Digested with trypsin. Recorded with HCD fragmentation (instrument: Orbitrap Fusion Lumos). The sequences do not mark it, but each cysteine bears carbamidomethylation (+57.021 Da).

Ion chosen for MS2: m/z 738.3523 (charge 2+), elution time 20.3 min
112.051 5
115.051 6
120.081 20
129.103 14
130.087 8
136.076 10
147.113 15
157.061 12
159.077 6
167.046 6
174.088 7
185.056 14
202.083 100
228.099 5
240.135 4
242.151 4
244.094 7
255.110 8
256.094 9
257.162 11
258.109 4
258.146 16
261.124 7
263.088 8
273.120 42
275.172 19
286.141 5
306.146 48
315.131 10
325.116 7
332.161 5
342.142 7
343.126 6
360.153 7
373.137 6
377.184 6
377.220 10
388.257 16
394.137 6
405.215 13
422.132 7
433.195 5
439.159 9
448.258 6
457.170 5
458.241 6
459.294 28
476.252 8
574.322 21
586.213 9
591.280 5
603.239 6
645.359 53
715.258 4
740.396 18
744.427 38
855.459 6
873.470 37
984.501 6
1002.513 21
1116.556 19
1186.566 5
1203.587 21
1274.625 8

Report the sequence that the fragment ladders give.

For the precursor at m/z 738.3523 in charge state 2+, the neutral mass is 1474.690 Da.

y ladder, starting at 19.018 for water plus a proton, read from the C-terminus:
y1 147.113: +128.095 = K
y2 275.172: +128.059 = Q
y3 388.257: +113.085 = L/I
y4 459.294: +71.037 = A
y5 574.322: +115.028 = D
y6 645.359: +71.037 = A
y7 744.427: +99.068 = V
y8 873.470: +129.043 = E
y9 1002.513: +129.043 = E
y10 1116.556: +114.043 = N
y11 1203.587: +87.031 = S
y12 1274.625: +71.038 = A
Difference between MH+ and the last y ion: 201.07 = tentatively N + S, order unknown

b series, read from the N-terminus, beginning at a proton (1.007):
b2 202.083: +201.076 = tentatively N + S, order unknown
b3 273.120: +71.037 = A
b4 360.153: +87.033 = S
b6 603.239: +243.086 = tentatively D + Q, or E + N, or G + W, order unknown

Putting the steps together: [201.076]ASNEEVADALQK. This is not a full sequence. Read L as L or I.

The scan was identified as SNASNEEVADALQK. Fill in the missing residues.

Gap 201.076 -> SN (201.075)
The whole peptide comes to 1474.690 Da, against 1474.690 measured.

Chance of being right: 99%
Labelled peaks: 147.113 = y1 | 275.172 = y2 | 388.257 = y3 | 459.294 = y4 | 574.322 = y5 | 645.359 = y6 | 744.427 = y7 | 873.470 = y8 | 1002.513 = y9 | 1116.556 = y10 | 1203.587 = y11 | 1274.625 = y12 | 202.083 = b2 | 273.120 = b3 | 360.153 = b4 | 603.239 = b6 | 129.103 = y1-H2O | 130.087 = y1-NH3 | 257.162 = y2-H2O | 258.146 = y2-NH3 | 855.459 = y8-H2O | 984.501 = y9-H2O | 1186.566 = y11-NH3 | 185.056 = b2-NH3 | 255.110 = b3-H2O | 256.094 = b3-NH3 | 342.142 = b4-H2O | 343.126 = b4-NH3 | 457.170 = b5-NH3 | 586.213 = b6-NH3 | 715.258 = b7-NH3 | 174.088 = a2 | 332.161 = a4 | 159.077 = int(AS) | 242.151 = int(LQ) | 244.094 = int(NE) | 258.109 = int(ADA) | 286.141 = int(VAD) | 373.137 = int(NEE)